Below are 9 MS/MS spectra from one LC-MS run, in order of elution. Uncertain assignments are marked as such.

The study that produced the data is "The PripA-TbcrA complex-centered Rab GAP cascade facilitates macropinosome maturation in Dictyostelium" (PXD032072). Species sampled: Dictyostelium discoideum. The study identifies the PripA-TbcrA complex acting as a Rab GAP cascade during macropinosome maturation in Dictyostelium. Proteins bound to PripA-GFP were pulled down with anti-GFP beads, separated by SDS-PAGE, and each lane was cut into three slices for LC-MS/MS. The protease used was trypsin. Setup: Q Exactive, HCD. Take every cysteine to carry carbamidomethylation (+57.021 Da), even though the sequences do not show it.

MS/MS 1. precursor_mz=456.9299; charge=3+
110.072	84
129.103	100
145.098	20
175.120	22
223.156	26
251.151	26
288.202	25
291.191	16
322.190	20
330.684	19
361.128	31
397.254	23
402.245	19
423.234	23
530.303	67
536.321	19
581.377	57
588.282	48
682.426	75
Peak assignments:
- 397.254: y3
- 581.377: y5
- 291.191: y5 2+
- 682.426: y6
- 588.282: b5
- 129.103: y1-H2O
- 223.156: int LH-CO
- 251.151: int LH
- 322.190: int ALH
- 423.234: int TALH
- 110.072: immonium H
Match: CKELGVTALHIK
Certainty: fairly confident, 90%

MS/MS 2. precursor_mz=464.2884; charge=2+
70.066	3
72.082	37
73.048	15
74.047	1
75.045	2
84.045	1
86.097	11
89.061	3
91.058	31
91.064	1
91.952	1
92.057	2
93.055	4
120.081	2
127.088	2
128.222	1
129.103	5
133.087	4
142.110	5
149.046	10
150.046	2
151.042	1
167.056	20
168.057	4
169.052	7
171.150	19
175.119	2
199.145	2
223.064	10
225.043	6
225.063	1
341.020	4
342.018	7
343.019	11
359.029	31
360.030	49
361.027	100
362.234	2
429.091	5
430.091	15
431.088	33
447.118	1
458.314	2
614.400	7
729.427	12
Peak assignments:
- 175.119: y1
- 614.400: y6
- 729.427: y7
- 199.145: b2
- 171.150: a2
- 72.082: immonium V
- 86.097: immonium L/I
Match: VVDLVVGAR
Certainty: fairly confident, 90%

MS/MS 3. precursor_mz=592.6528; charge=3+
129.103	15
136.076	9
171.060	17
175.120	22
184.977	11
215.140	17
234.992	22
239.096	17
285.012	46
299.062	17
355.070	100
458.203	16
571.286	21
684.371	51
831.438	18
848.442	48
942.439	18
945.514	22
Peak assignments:
- 175.120: y1
- 848.442: y7
- 945.514: y8
- 458.203: b4
- 571.286: b5
- 684.371: b6
- 831.438: b7
Match: ERGDLLFPSIESEKR
Certainty: fairly confident, 90%

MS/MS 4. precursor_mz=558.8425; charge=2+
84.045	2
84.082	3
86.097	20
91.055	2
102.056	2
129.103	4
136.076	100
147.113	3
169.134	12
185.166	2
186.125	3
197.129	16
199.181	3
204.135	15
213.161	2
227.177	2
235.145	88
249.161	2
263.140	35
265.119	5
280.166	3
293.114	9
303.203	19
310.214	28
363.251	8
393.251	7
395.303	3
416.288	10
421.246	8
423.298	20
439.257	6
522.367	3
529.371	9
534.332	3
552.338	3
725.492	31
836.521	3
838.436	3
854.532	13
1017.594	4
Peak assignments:
- 147.113: y1
- 204.135: y2
- 303.203: y3
- 416.288: y4
- 529.371: y5
- 725.492: y7
- 363.251: y7 2+
- 854.532: y8
- 1017.594: y9
- 263.140: b2
- 129.103: y1-H2O
- 186.125: y2-H2O
- 836.521: y8-H2O
- 235.145: a2
- 169.134: int PV-CO
- 185.166: int VL-CO
- 197.129: int PV
- 199.181: int LI-CO
- 213.161: int VL
- 227.177: int LI
- 265.119: int YE-CO
- 293.114: int YE
- 310.214: int PVL
- 423.298: int PVLI
- 439.257: int EPVL
- 522.367: int PVLIV
- 84.045: immonium E-H2O
- 84.082: immonium K-NH3
- 86.097: immonium L/I
- 102.056: immonium E
- 136.076: immonium Y
Match: VYEPVLIVGK
Certainty: confident, 99%

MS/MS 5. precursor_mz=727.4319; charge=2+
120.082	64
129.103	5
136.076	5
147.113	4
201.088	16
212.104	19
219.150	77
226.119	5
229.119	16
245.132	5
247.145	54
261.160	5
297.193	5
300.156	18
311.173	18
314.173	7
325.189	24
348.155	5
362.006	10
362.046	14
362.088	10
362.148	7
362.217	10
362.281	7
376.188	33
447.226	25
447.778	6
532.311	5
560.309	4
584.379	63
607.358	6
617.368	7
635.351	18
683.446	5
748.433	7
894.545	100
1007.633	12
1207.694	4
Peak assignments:
- 147.113: y1
- 584.379: y6
- 683.446: y7
- 894.545: y9
- 447.778: y9 2+
- 1007.633: y10
- 247.145: b2
- 376.188: b3
- 447.226: b4
- 560.309: b5
- 129.103: y1-H2O
- 219.150: a2
- 532.311: a5
- 201.088: int EA
- 212.104: int PN
- 226.119: int PAG
- 229.119: int VE
- 300.156: int VEA
- 311.173: int PNV
- 314.173: int EAL
- 325.189: int LPN
- 120.082: immonium F
Match: FVEALPNVPAGVIK
Certainty: confident, 99%

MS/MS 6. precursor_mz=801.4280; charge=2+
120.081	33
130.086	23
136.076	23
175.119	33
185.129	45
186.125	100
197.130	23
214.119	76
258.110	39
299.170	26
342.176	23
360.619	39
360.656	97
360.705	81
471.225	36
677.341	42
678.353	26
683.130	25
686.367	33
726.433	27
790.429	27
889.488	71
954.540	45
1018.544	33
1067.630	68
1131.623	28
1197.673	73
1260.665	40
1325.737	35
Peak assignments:
- 175.119: y1
- 677.341: y5
- 790.429: y6
- 889.488: y7
- 1018.544: y8
- 1131.623: y9
- 1260.665: y10
- 214.119: b2
- 342.176: b3
- 471.225: b4
- 726.433: y6-CH4SO
- 954.540: y8-CH4SO
- 1067.630: y9-CH4SO
- 186.125: a2
- 258.110: int QE
Match: NVQELEVLLM(ox)QNR
Certainty: confident, 99%

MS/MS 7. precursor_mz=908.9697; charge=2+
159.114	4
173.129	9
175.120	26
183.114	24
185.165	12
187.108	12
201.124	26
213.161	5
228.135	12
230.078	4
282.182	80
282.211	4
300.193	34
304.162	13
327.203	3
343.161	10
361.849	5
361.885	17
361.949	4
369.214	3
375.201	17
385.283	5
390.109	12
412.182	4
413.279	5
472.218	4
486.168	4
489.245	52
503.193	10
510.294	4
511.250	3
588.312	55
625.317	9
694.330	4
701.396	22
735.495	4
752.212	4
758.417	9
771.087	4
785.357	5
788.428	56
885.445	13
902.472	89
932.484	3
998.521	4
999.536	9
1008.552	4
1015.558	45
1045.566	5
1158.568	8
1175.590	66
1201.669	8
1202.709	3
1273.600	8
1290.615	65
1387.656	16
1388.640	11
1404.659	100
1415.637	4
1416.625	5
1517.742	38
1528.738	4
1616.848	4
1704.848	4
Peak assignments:
- 175.120: y1
- 304.162: y2
- 375.201: y3
- 489.245: y4
- 588.312: y5
- 701.396: y6
- 788.428: y7
- 902.472: y8
- 1015.558: y9
- 1175.590: y10
- 1290.615: y11
- 1404.659: y12
- 1517.742: y13
- 201.124: b2
- 300.193: b3
- 413.279: b4
- 472.218: y4-NH3
- 885.445: y8-NH3
- 998.521: y9-NH3
- 1158.568: y10-NH3
- 1273.600: y11-NH3
- 183.114: b2-H2O
- 282.182: b3-H2O
- 510.294: b5-NH3
- 625.317: b6-NH3
- 785.357: b7-NH3
- 173.129: a2
- 385.283: a4
- 159.114: int SV-CO
- 185.165: int VL-CO
- 187.108: int SV
- 213.161: int VL
- 228.135: int LN
- 230.078: int ND
- 327.203: int VLN
- 343.161: int LND
- 390.109: int NDC
- 503.193: int LNDC
Match: ISVLNDCLNSIVNAER
Certainty: confident, 99%

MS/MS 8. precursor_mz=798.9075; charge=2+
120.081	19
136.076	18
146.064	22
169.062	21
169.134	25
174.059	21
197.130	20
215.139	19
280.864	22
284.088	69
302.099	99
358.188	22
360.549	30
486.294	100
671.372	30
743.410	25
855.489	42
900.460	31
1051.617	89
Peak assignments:
- 486.294: y4
- 671.372: y6
- 855.489: y8
- 1051.617: y10
- 174.059: b1
- 146.064: a1
- 169.134: int PV-CO
- 197.130: int PV
- 284.088: int EGD-H2O
- 302.099: int EGD
Match: (ac)-MEGDAPVIAANPLEK
Certainty: fairly confident, 90%

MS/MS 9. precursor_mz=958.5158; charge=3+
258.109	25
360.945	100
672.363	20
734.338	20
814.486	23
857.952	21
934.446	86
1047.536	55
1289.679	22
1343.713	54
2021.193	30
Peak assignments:
- 734.338: y6
- 934.446: y8
- 1047.536: y9
- 1289.679: y11
- 672.363: b7
- 1343.713: b13
- 258.109: int QE
Match: ALTTLGDKLTEAELQELLSISENEQK
Certainty: tentative, 60%